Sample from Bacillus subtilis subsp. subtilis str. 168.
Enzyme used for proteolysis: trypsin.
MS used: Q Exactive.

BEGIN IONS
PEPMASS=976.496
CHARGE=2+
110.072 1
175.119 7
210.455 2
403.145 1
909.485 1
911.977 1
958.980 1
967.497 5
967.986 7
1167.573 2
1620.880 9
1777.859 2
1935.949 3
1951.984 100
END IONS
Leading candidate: ESDAILREEIANHGLER
Confidence in the match: 0.90
Chemical formula: C81H134N26O30 | Theoretical neutral mass: 1950.9759 Da | Bond coverage: 6 of 16 | Protein match: GMP synthase [glutamine-hydrolyzing] (guaA, P29727) | Position in protein: 414-430 | Organism: Bacillus subtilis | Measured neutral mass: 1950.977 Da | Order not shown by the fragments: S2-D3, I5-R7, I10-E16
Fragment annotation:
1951.984: precursor
1620.880: y14
967.986: precursor-NH3^2
175.119: y1
967.497: precursor-H2O^2
1777.859: b16
1167.573: y10
911.977: y16^2
403.145: b4
909.485: y8
110.072: H immonium